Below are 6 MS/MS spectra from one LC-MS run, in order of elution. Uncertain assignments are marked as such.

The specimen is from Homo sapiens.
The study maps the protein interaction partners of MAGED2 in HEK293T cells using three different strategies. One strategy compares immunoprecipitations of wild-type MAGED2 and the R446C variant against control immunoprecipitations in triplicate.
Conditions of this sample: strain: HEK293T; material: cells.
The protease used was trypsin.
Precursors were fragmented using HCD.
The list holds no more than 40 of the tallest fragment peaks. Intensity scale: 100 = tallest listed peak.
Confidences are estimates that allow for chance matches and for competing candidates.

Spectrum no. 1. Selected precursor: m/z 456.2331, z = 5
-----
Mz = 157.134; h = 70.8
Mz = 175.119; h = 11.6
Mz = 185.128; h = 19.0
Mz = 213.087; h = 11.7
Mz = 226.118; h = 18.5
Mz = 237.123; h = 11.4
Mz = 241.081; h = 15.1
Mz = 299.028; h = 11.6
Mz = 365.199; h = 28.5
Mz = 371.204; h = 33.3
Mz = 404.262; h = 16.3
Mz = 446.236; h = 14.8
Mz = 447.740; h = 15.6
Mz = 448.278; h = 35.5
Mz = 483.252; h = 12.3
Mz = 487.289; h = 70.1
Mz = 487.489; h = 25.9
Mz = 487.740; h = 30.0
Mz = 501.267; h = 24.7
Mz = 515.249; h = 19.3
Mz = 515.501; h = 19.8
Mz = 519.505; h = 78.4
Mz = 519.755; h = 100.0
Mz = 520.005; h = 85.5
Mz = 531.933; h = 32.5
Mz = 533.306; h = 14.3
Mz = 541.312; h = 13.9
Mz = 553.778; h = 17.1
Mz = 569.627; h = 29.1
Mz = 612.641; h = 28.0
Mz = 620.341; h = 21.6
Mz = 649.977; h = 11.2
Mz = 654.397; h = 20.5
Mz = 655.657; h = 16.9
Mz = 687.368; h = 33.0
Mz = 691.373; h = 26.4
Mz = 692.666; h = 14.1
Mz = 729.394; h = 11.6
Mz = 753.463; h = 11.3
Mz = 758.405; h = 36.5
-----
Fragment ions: a2 at 157.134; y14+++ at 531.933; y15+++ at 569.627; y16+++ at 612.641; y6 at 691.373; y5 at 620.341; b2 at 185.128; y17+++ at 655.657; y3 at 404.262; y4 at 533.306
Sequences that fit:
1. ALQEEIDRESGKTEASETRK, probable, 90%
PTMs: none
Formula: C92H157N29O38
Intensity explained: 25%
Observed mass: 2276.129 Da
Stretches of unproven order: A1-L2, D7-E14, T18-K20

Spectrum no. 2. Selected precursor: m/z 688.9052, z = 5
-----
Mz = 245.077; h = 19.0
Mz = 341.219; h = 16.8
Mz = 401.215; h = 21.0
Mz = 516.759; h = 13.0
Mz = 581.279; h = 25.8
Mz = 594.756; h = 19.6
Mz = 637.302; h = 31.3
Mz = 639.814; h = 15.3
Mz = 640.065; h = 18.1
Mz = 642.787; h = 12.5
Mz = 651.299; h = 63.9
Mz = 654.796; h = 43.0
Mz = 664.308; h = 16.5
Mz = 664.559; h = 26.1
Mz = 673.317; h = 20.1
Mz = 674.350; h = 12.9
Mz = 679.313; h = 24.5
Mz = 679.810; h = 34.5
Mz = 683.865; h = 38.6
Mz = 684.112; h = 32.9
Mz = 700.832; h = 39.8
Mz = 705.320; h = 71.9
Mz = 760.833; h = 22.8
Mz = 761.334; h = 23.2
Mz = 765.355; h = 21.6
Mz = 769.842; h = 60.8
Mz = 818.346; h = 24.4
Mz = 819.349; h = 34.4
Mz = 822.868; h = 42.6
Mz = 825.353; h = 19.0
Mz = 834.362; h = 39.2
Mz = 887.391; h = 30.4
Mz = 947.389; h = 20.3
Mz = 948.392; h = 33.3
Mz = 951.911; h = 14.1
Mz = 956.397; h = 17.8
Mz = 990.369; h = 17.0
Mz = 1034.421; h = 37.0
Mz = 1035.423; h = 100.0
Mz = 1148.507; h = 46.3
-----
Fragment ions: y11++ at 705.320; b11++ at 651.299; y12++ at 769.842; y10++ at 654.796; b14++ at 822.868; b12++ at 700.832; y13++ at 834.362; b15++ at 887.391; y9++ at 581.279; y12-NH3++ at 761.334; y12-H2O++ at 760.833; b13++ at 765.355; y3-NH3 at 401.215; y15-H2O++ at 947.389; y11-CH4SO++ at 673.317; b10++ at 594.756; internal-ED at 245.077; y13-H2O++ at 825.353; y15++ at 956.397; b16++ at 951.911; y8++ at 516.759; b11-NH3++ at 642.787
Sequences that fit:
1. WTHDKYQGDGIVEDEEETM(ox)ENNEEKKDR, probable, 90%
PTMs: oxidation on M19
Formula: C142H214N40O58S
Intensity explained: 54%
Observed mass: 3439.490 Da
Stretches of unproven order: W1-G10, N21-R28

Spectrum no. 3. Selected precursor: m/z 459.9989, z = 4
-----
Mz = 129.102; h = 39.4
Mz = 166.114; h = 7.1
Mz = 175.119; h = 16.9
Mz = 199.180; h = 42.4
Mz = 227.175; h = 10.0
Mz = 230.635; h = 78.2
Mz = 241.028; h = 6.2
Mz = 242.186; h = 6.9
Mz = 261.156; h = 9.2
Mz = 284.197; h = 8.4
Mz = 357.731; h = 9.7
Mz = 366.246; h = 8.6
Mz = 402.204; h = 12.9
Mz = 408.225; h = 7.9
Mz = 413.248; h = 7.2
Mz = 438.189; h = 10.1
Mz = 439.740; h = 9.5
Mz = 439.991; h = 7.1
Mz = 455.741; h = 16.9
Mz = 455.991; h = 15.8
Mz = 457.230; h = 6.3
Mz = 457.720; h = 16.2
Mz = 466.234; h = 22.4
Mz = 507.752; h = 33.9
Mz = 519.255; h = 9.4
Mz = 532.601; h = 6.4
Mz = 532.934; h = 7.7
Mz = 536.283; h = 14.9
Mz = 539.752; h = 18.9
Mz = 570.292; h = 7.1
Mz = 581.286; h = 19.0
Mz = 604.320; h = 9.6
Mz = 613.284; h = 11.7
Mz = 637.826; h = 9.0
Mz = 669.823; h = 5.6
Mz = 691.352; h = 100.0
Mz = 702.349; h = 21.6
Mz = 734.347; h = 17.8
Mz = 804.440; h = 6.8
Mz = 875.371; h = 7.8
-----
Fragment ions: y3++ at 230.635; y8-CH4SO++ at 507.752; y7++ at 466.234; y11-CH4SO++ at 702.349; y9-CH4SO++ at 581.286; y8++ at 539.752; y11++ at 734.347; precursor-NH3++++ at 455.741; y1 at 175.119; y7-NH3++ at 457.720; precursor-NH3++++ M+1 at 455.991; y6++ at 402.204; y9++ at 613.284; y10-CH4SO++ at 637.826; y12+++ M+1 at 532.934; y13+++ at 570.292; y2++ at 166.114; b2 at 242.186; y12+++ at 532.601; y7-H2O++ at 457.230; y10++ at 669.823
Sequences that fit:
1. KLKEIFM(ox)QVEDERR, secure, 99%
PTMs: oxidation on M7
Formula: C79H133N23O25S
Intensity explained: 52%
Observed mass: 1835.966 Da
Stretches of unproven order: V9-D11

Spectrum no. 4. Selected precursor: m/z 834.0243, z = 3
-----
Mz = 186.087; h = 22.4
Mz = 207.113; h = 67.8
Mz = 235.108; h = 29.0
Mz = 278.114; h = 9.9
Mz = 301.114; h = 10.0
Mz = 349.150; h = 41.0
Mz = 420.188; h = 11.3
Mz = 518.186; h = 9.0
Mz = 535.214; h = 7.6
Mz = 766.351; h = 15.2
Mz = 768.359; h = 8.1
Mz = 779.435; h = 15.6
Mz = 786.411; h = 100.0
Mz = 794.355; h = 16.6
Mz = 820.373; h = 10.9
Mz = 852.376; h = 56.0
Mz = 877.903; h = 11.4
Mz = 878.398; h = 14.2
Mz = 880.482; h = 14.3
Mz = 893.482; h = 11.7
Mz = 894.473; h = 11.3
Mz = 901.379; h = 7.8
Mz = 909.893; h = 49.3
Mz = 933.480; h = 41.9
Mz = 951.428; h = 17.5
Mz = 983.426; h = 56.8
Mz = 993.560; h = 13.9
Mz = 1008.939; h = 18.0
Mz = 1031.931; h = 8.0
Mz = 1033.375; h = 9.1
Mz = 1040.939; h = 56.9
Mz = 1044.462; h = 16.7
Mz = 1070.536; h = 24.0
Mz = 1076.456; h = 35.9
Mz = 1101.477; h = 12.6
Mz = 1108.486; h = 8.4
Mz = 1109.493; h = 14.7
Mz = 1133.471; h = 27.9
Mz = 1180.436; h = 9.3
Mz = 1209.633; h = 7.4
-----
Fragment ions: y7 at 786.411; a2 at 207.113; y18++ at 1040.939; y17++ at 983.426; y15++ at 852.376; y16++ at 909.893; y8 at 933.480; b3 at 349.150; y19++ at 1076.456; b2 at 235.108; y20++ at 1133.471; y9 at 1070.536; internal-NA at 186.087; y18-CH4SO++ at 1008.939; y17-CH4SO++ at 951.428; y19-CH4SO++ at 1044.462; y13++ at 766.351; y20-CH4SO++ at 1101.477; b4 at 420.188; y15-CH4SO++ at 820.373; internal-NAD at 301.114; internal-YN at 278.114; b5-NH3 at 518.186; y18-H2O++ at 1031.931; y16-NH3++ at 901.379; b5 at 535.214
Sequences that fit:
1. AYNADFDGDEM(ox)NAHFPQSELGR, probable, 90%
PTMs: oxidation on M11
Formula: C106H150N30O39S
Intensity explained: 82%
Observed mass: 2499.051 Da
Stretches of unproven order: A1-Y2, G8-D9, E10-A13, P16-R22

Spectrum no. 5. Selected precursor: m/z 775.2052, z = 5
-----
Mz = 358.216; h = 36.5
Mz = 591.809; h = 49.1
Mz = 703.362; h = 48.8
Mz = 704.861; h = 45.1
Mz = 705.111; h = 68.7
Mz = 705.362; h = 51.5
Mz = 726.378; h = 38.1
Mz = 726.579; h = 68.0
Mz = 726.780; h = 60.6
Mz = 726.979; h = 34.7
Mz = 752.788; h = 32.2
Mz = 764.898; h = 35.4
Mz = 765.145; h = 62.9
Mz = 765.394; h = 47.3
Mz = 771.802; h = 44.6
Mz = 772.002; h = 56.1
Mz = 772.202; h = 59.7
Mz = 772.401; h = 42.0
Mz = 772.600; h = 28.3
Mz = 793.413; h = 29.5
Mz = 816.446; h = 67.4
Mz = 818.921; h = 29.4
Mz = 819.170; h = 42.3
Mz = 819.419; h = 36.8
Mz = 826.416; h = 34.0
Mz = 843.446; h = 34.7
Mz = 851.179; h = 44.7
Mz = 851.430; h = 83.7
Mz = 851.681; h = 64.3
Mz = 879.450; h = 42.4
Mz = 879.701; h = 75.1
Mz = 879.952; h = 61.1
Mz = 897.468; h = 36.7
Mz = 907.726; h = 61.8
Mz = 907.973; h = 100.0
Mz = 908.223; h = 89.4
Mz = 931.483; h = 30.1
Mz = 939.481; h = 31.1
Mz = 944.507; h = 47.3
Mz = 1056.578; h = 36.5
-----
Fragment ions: y33^5 M+1 at 726.579; y7 at 816.446; y33^5 M+2 at 726.780; precursor-NH3^5 M+2 at 772.202; precursor-NH3^5 M+1 at 772.002; y10++ at 591.809; y6 at 703.362; y8 at 944.507; precursor-NH3^5 at 771.802; precursor-NH3^5 M+3 at 772.401; y33^5 at 726.378; b15-NH3++ M+1 at 819.419; b25+++ at 897.468; b3 at 358.216; b9 at 1056.578; y33^5 M+3 at 726.979; y22+++ at 826.416; y26+++ at 939.481; b15-NH3++ at 818.921
Sequences that fit:
1. LMLLEKDVNPGGKEETPGQRPAVTETHQLAELNEK, uncertain, 60%
Observed mass: 3870.990 Da

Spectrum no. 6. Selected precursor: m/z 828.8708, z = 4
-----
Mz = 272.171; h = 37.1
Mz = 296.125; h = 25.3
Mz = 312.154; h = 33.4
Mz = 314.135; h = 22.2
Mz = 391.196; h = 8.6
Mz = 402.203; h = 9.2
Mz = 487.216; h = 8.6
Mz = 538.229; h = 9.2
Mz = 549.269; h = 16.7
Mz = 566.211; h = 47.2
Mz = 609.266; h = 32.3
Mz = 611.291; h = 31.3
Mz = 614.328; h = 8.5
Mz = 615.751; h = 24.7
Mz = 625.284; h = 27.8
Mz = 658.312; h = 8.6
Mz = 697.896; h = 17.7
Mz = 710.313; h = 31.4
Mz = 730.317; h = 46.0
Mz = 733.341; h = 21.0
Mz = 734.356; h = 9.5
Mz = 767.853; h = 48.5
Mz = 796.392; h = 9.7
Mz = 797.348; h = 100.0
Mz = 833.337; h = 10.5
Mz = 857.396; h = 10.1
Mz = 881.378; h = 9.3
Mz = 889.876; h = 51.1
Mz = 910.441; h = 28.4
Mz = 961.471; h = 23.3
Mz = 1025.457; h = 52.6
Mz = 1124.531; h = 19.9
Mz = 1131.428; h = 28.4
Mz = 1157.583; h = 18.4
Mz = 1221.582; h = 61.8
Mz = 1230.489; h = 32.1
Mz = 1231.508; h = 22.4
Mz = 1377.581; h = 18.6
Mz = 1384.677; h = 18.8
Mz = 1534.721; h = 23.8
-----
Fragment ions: y7 at 797.348; y11 at 1221.582; y9 at 1025.457; b16++ at 889.876; y14++ at 767.853; b10++ at 566.211; internal-PVD at 312.154; y5 at 609.266; b11 at 1230.489; y6 at 710.313; y11++ at 611.291; y8 at 910.441; b10 at 1131.428; internal-PSEPVD at 625.284; internal-PSE-H2O at 296.125; b11++ at 615.751; y14 at 1534.721; internal-PSE at 314.135; y10 at 1124.531; b12 at 1377.581; y11-CH4SO at 1157.583; b15++ at 833.337; b16-NH3++ at 881.378; y4 at 538.229; internal-ENKD at 487.216; y3 at 391.196
Sequences that fit:
1. NGEENKDDDNVFSSNLPSEPVDISTAM(ox)SER, probable, 90%
PTMs: oxidation on M27
Formula: C134H210N38O58S
Intensity explained: 76%
Observed mass: 3311.454 Da
Stretches of unproven order: N1-N10, S13-N15, P17-E19, S28-R30